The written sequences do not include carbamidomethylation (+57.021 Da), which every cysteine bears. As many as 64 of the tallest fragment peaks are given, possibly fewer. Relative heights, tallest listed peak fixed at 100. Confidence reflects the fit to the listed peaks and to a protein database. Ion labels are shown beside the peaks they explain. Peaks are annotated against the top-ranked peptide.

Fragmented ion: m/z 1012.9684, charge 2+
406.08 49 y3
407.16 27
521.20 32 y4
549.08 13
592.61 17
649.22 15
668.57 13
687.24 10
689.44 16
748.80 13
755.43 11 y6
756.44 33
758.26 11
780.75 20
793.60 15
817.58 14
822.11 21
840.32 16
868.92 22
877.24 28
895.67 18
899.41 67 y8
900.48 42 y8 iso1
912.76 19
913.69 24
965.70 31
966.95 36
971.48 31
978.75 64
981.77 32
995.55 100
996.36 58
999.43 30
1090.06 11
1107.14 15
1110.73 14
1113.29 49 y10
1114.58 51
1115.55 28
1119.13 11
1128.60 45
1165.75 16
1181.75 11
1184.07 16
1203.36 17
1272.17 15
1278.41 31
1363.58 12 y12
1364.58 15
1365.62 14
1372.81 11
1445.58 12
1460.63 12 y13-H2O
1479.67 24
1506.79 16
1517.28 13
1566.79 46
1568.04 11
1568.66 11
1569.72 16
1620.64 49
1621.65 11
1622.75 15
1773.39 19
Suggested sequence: AAFGISDSYVDGSSFDPQR[+6.0201], probability 0.80
Precursor neutral mass: 2023.922 Da

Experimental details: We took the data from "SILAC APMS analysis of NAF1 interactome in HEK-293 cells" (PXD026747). The sample originates from Homo sapiens. Sample details: strain: Flp-In T-REx 293; material: cells; time: 3 h induction. The digestion used trypsin. Spectra from LTQ Orbitrap Elite. Fragment masses are of low resolution, good to about 0.5 m/z.